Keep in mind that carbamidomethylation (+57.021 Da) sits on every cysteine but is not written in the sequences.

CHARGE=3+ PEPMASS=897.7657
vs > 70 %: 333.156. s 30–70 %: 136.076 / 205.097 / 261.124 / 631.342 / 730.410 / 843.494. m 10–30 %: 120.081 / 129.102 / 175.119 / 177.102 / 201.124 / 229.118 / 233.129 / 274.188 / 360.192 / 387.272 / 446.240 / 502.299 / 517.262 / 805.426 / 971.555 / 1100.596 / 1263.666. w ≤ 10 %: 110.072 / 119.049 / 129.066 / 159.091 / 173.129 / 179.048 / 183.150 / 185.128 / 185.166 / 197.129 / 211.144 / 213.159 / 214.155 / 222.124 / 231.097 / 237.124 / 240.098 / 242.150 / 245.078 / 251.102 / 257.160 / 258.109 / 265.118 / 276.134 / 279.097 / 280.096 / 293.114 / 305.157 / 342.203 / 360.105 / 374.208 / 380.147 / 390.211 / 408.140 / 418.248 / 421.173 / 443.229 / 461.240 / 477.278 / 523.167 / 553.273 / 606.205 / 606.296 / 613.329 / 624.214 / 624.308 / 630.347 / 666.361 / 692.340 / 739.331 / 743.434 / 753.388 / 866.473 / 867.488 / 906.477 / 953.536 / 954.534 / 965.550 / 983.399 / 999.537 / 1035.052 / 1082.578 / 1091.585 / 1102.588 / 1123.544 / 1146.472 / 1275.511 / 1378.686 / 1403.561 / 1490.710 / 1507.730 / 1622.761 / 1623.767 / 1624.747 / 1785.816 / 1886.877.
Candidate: GFQIPYVTYDEDYEQLVEDIVR
Match confidence: 99%
PTMs: none; Calculated monoisotopic mass: 2690.2752 Da; Mass error: +0.0 ppm; Matched intensity: 82%; Backbone bonds with an ion: 18 of 21; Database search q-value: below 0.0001; From protein: Signal peptide, CUB and EGF-like domain-containing protein 3 (SCUBE3, Q8IX30); Protein positions: 908-929; Species: Homo sapiens; Neutral mass: 2690.275 Da
Peak identities: imm. F 120.081; imm. Y 136.076; VT-CO internal 173.129; y1+ 175.119; a2+ 177.102; IP-CO internal 183.150; LV-CO internal 185.166; VT internal 201.124; b2+ 205.097; IP internal 211.144; LV internal 213.159; QI-CO internal 214.155; VE internal 229.118; PY-CO internal 233.129; TY-CO internal 237.124; EQ-H2O internal 240.098; QI internal 242.150; DE internal 245.078; YD-CO internal 251.102; y2-NH3+ 257.160; EQ internal 258.109; PY internal 261.124; TY internal 265.118; y2+ 274.188; FQ internal 276.134; YD internal 279.097; YE internal 293.114; b3+ 333.156; LVE internal 342.203; DED internal 360.105; PYV internal 360.192; IPY internal 374.208; TYD internal 380.147; y3+ 387.272; YDE internal 408.140; a4+ 418.248; YEQ internal 421.173; b4+ 446.240; PYVT internal 461.240; y8-H2O++ 477.278; y4+ 502.299; YDED internal 523.167; y5-H2O+ 613.329; PYVTY internal 624.308; y5+ 631.342; y6+ 730.410; PYVTYD internal 739.331; b7+ 805.426; y7+ 843.494; b8+ 906.477; y8-H2O+ 953.536; y8-NH3+ 954.534; y8+ 971.555; y9-H2O+ 1082.578; y9+ 1100.596; y10+ 1263.666; y11+ 1378.686; y12-NH3+ 1490.710; y12+ 1507.730; y13+ 1622.761; y13+ M+1 1623.767; y14+ 1785.816; y15+ 1886.877

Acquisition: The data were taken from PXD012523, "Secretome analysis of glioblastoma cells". In terms of species, the sample is from Homo sapiens. The study asks which proteins glioblastoma cells secrete under hypoxia in a PERK-dependent way. Conditioned serum-free media from LN308 cells were collected after 72 h under hypoxia or normoxia, with or without the PERK inhibitor GSK2606414, and analysed by label-free shotgun proteomics. Experimental condition: strain: LN308 glioblastoma cell line; material: conditioned medium (secretome); medium: serum-free DMEM; extract: ethanol-precipitated proteins, tryptic digest. Peptides were generated by digestion with trypsin. Recorded with HCD fragmentation (instrument: Q Exactive).